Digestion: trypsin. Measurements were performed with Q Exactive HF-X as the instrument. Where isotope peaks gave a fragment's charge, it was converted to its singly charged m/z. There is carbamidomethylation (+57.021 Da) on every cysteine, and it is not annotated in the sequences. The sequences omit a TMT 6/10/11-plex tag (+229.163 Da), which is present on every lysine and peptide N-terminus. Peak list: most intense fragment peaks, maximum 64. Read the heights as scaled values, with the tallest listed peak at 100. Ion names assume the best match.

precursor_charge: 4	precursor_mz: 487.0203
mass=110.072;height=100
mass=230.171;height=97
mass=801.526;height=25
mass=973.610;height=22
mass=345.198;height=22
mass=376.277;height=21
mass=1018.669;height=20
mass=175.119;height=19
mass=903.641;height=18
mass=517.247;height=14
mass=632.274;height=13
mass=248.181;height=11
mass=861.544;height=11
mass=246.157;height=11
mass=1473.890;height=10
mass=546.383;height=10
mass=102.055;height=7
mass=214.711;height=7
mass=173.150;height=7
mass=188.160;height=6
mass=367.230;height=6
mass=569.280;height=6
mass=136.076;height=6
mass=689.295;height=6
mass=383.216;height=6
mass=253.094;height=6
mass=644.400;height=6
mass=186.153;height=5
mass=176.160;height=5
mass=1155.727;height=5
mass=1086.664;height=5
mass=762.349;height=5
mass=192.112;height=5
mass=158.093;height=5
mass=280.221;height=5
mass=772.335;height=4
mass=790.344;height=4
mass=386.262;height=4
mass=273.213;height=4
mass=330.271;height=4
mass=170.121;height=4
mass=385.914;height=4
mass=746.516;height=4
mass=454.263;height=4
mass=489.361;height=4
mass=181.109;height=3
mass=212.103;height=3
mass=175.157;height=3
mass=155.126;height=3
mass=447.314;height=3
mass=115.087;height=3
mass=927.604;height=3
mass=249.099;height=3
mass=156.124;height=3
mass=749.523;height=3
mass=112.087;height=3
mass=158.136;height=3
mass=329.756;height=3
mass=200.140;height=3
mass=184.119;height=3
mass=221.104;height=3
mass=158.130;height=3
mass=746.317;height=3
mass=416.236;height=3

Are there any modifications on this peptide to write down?
The answer is yes: deamidation on N1.

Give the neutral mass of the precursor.
(m/z − 1.00728) × 4 = 1944.052 Da.

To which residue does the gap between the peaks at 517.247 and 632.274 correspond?
The residue matching the gap of 115.027 is aspartate (D), residue mass 115.027.

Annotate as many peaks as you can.
110.072 -> imm H | 230.171 -> cleaved tag | 345.198 -> b1 | 376.277 -> y1 | 1018.669 -> y5 | 903.641 -> y4 | 517.247 -> b3 | 632.274 -> b4 | 546.383 -> y3 | 689.295 -> b5 | 1155.727 -> y6 | 762.349 -> a6 | 772.335 -> b6-H2O | 790.344 -> b6 | 385.914 -> y6+++ | 489.361 -> y2

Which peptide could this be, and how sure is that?
N[+0.9840]GDDGTHDKGLK
ID confidence: 99%